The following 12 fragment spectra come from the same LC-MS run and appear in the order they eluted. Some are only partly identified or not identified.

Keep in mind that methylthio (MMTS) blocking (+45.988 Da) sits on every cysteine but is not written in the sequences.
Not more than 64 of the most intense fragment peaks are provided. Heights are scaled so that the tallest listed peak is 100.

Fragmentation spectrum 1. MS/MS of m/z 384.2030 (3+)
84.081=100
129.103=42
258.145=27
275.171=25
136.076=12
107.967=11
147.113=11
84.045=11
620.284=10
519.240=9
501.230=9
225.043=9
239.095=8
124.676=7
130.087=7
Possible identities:
- KITTSTEDQK (0.90)
Residues whose order the peaks leave open: K1-S5, E7-D8
Ion assignments: 147.113 (y1); 275.171 (y2); 519.240 (y4); 620.284 (y5); 129.103 (y1-H2O); 130.087 (y1-NH3); 258.145 (y2-NH3); 501.230 (y4-H2O); 84.045 (Imm-E-H2O); 84.081 (Imm-K-NH3)

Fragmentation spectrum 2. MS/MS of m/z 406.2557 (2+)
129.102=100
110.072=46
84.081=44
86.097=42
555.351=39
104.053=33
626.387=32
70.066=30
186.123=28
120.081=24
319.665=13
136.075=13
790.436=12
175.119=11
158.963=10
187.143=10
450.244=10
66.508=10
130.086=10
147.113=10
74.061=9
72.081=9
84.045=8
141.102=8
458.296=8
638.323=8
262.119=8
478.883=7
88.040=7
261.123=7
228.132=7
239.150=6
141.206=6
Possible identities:
- GKAPPLTK (0.99)
Residues whose order the peaks leave open: G1-K2, P5-T7
Ion assignments: 147.113 (y1); 458.296 (y4); 555.351 (y5); 626.387 (y6); 186.123 (b2); 129.102 (y1-H2O); 130.086 (y1-NH3); 239.150 (b3-H2O); 70.066 (Imm-P); 74.061 (Imm-T); 84.081 (Imm-K-NH3); 86.097 (Imm-L/I)

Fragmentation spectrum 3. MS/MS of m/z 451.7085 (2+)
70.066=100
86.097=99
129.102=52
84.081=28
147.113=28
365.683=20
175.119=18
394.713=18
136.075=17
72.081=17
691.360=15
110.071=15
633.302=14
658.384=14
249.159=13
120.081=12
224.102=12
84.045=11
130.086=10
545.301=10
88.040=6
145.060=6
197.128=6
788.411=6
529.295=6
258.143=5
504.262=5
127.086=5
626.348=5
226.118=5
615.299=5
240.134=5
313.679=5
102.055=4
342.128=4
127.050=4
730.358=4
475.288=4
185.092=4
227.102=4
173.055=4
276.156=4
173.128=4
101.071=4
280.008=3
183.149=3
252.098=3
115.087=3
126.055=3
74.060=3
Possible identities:
- DGPEDLEK (0.98)
Residues whose order the peaks leave open: D1-G2, D5-L6
Ion assignments: 147.113 (y1); 276.156 (y2); 504.262 (y4); 633.302 (y5); 730.358 (y6); 365.683 (y6²⁺); 173.055 (b2); 129.102 (y1-H2O); 130.086 (y1-NH3); 258.143 (y2-H2O); 615.299 (y5-H2O); 252.098 (b3-H2O); 88.040 (a1); 145.060 (a2); 227.102 (internal-PE); 342.128 (internal-PED); 70.066 (Imm-P); 84.045 (Imm-E-H2O); 84.081 (Imm-K-NH3); 86.097 (Imm-L/I); 102.055 (Imm-E)

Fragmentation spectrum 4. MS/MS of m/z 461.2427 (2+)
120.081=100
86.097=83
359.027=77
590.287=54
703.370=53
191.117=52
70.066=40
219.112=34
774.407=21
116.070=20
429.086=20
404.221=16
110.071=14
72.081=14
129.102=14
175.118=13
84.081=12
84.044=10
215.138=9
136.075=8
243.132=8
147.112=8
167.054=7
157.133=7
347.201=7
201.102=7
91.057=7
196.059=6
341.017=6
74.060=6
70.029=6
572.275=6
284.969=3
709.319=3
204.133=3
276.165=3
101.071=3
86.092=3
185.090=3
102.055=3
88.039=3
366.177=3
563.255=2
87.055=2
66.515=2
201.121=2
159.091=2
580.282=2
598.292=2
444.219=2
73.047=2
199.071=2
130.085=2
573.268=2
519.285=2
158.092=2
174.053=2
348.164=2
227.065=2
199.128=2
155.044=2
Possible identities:
- FAIENATR (0.99)
Residues whose order the peaks leave open: E4-N5
Ion assignments: 175.118 (y1); 276.165 (y2); 347.201 (y3); 590.287 (y5); 703.370 (y6); 774.407 (y7); 219.112 (b2); 158.092 (y1-NH3); 444.219 (y4-NH3); 572.275 (y5-H2O); 201.102 (b2-H2O); 191.117 (a2); 215.138 (internal-IE-CO); 243.132 (internal-IE); 74.060 (Imm-T); 84.044 (Imm-E-H2O); 86.097 (Imm-L/I); 87.055 (Imm-N); 102.055 (Imm-E); 120.081 (Imm-F)

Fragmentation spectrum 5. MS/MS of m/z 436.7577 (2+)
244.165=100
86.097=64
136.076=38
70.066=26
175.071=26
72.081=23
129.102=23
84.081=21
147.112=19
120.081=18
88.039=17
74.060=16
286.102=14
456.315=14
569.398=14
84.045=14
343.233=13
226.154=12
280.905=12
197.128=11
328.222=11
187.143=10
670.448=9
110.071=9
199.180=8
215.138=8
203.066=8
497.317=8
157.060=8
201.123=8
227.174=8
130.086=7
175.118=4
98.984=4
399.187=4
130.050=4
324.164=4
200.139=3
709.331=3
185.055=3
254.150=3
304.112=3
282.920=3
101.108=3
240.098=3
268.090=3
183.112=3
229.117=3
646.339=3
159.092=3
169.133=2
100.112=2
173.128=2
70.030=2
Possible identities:
- DSTLLVPK (0.99)
Residues whose order the peaks leave open: D1-S2
Ion assignments: 147.112 (y1); 244.165 (y2); 343.233 (y3); 456.315 (y4); 569.398 (y5); 670.448 (y6); 203.066 (b2); 304.112 (b3); 129.102 (y1-H2O); 130.086 (y1-NH3); 226.154 (y2-H2O); 185.055 (b2-H2O); 286.102 (b3-H2O); 399.187 (b4-H2O); 88.039 (a1); 175.071 (a2); 169.133 (internal-VP-CO); 187.143 (internal-TL-CO); 197.128 (internal-VP); 199.180 (internal-LL-CO); 215.138 (internal-TL); 227.174 (internal-LL); 328.222 (internal-TLL); 70.066 (Imm-P); 72.081 (Imm-V); 74.060 (Imm-T); 84.081 (Imm-K-NH3); 86.097 (Imm-L/I); 101.108 (Imm-K)

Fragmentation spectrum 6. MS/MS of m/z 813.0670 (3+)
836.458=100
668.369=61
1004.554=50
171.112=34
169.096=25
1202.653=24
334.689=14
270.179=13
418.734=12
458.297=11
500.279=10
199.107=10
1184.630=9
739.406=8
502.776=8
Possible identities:
- AVVEGFDETSAEPTPAPAPAPVER (0.90)
Residues whose order the peaks leave open: A1-V2, E4-E12, P13-T14, P15-A16, P19-A20, P21-R24
Ion assignments: 500.279 (y4); 668.369 (y6); 334.689 (y6²⁺); 739.406 (y7); 836.458 (y8); 418.734 (y8²⁺); 1004.554 (y10); 502.776 (y10²⁺); 1202.653 (y12); 171.112 (b2); 270.179 (b3); 1184.630 (y12-H2O); 169.096 (internal-PA); 199.107 (internal-PT)

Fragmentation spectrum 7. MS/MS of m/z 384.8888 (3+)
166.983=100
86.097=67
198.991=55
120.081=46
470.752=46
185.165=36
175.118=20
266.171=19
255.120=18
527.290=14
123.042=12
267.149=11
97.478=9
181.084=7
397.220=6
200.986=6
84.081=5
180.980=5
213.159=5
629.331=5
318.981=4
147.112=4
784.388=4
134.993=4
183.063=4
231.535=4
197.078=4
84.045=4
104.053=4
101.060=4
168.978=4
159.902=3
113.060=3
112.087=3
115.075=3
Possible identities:
- VIFFDVTRR (0.99)
Residues whose order the peaks leave open: F4-D5, V6-R8
Ion assignments: 175.118 (y1); 266.171 (y4²⁺); 397.220 (y6²⁺); 470.752 (y7²⁺); 527.290 (y8²⁺); 213.159 (b2); 629.331 (y5-NH3); 185.165 (a2); 86.097 (Imm-L/I); 112.087 (Imm-R-NH3); 120.081 (Imm-F)

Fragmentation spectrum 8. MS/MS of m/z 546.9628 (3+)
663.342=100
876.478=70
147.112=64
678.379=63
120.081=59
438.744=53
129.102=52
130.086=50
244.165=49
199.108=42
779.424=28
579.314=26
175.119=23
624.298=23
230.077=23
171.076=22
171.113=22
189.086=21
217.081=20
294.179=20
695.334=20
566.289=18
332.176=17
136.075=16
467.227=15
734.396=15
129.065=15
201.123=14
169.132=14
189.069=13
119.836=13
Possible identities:
- KVYTLEEIPVEYR (0.90)
Residues whose order the peaks leave open: K1-E6, E7-I8, E11-Y12
Ion assignments: 175.119 (y1); 467.227 (y3); 566.289 (y4); 663.342 (y5); 332.176 (y5²⁺); 734.396 (b6); 294.179 (b5-H2O²⁺); 136.075 (Imm-Y)

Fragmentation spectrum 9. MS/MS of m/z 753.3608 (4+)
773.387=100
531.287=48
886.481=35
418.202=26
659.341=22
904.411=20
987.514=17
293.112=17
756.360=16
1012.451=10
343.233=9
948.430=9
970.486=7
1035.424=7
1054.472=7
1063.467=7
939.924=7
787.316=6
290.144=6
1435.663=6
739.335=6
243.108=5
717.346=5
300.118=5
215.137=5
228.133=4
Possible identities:
- KSTLDEVFGRETVDDDSETLNQLQDR (0.90)
Residues whose order the peaks leave open: K1-D16, S17-E18, D25-R26
Ion assignments: 290.144 (y2); 418.202 (y3); 531.287 (y4); 659.341 (y5); 773.387 (y6); 886.481 (y7); 987.514 (y8); 904.411 (b16²⁺); 1012.451 (b18²⁺); 756.360 (y6-NH3); 970.486 (y8-NH3); 1054.472 (b19-NH3²⁺); 215.137 (internal-TL); 228.133 (internal-LN); 243.108 (internal-NQ)

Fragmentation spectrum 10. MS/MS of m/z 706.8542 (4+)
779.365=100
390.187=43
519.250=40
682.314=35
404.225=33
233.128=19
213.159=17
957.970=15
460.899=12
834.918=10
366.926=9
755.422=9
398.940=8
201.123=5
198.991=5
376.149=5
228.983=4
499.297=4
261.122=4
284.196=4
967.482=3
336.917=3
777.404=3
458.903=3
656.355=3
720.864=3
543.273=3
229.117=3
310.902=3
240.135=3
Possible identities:
- VIAEKDVFTWNHLDYTIPYDGATR (0.90)
Residues whose order the peaks leave open: V1-I2, E4-D6, F8-H12, Y15-I17, G21-R24
Ion assignments: 404.225 (y4); 519.250 (y5); 682.314 (y6); 779.365 (y7); 390.187 (y7²⁺); 213.159 (b2); 284.196 (b3); 656.355 (b6); 755.422 (b7); 720.864 (b12²⁺); 777.404 (b13²⁺); 834.918 (b14²⁺); 957.970 (b16-H2O²⁺); 201.123 (internal-LD-CO); 229.117 (internal-LD); 233.128 (internal-PY-CO); 261.122 (internal-PY); 376.149 (internal-PYD)

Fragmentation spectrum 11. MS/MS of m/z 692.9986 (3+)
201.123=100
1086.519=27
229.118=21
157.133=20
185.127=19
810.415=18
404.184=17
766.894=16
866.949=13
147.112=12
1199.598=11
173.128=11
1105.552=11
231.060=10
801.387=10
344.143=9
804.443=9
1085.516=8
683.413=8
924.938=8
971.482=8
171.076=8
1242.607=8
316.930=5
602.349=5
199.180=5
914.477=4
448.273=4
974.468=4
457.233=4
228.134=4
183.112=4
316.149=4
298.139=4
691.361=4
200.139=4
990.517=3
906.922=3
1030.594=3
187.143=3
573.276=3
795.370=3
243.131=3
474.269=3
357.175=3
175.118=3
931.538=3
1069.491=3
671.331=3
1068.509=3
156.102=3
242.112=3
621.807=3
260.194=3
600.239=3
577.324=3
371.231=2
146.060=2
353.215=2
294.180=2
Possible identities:
- DLSTAFAEHDWLNESTIK (0.99)
Residues whose order the peaks leave open: D1-L2, T4-E8, N13-E14, S15-T16
Ion assignments: 147.112 (y1); 260.194 (y2); 448.273 (y4); 691.361 (y6); 804.443 (y7); 990.517 (y8); 1105.552 (y9); 1242.607 (y10); 621.807 (y10²⁺); 924.938 (y16²⁺); 229.118 (b2); 316.149 (b3); 298.139 (b3-H2O); 201.123 (a2); 357.175 (internal-LNE)

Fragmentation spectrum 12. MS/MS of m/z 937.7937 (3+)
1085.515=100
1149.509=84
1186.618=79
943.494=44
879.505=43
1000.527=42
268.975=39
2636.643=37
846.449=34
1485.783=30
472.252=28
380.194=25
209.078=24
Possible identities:
- EHLPAATM[+15.9949]DNVQILICGPPAM[+15.9949]VASVR (0.60)
- none of these (0.40)
Ion assignments: 846.449 (y8); 943.494 (y9); 472.252 (y9²⁺); 1000.527 (y10); 1149.509 (y11); 380.194 (b3); 879.505 (y9-CH4SO); 1085.515 (y11-CH4SO)

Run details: This one is from Saccharomyces cerevisiae. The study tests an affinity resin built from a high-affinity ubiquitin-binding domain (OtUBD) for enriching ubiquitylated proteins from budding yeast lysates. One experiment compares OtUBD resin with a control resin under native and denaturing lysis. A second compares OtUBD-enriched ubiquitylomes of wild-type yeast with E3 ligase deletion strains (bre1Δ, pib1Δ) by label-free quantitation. Recorded for this sample: material: whole cell lysate, affinity pulldown eluate; medium: YPD; time: mid-exponential phase. The proteins underwent trypsin digestion. Spectra were acquired on Q Exactive.